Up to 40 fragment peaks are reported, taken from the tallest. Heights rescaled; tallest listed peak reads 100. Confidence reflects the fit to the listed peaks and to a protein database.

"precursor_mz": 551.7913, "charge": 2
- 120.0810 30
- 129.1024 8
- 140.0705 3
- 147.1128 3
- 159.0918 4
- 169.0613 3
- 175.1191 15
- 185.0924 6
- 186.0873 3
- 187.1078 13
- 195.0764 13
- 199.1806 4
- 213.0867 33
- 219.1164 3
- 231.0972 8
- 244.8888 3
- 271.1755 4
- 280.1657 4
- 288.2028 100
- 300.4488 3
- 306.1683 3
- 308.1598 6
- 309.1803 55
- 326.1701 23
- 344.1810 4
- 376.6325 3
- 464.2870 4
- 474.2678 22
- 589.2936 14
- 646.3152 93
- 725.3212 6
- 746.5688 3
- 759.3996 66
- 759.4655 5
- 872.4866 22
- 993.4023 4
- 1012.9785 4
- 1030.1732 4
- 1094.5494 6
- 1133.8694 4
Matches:
  ETLLGDADLR: near certain, 99%
Mods: none
Elemental formula: C46H79N13O18
Calculated mass: 1101.5666 Da
Explained intensity: 66%
Bonds covered: 7 of 9
Protein: Nucleotide-binding protein (THSYN_32490, A0A2K8UJA9)
Taxon: Candidatus Thiodictyon
Order not shown by the fragments: E1-T2, A7-D8
Annotation:
y1 175.1191
b2-H2O 213.0867
b2 231.0972
y2-NH3 271.1755
y2 288.2028
b3-H2O 326.1701
b3 344.1810
y4 474.2678
y5 589.2936
y6 646.3152
y7 759.3996
y8 872.4866

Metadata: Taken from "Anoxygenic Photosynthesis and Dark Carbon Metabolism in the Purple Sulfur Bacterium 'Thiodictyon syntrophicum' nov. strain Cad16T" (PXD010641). Species sampled: Candidatus Thiodictyon syntrophicum str. Cad16. Experimental condition: strain: Cad16T; genome: GCA_002813775.1; material: cells from in situ dialysis bag culture; medium: autotrophic Pfennig's medium II; setting: Lake Cadagno chemocline, in situ. Proteins were proteolysed with trypsin. Precursors were fragmented using HCD; instrument: Q Exactive.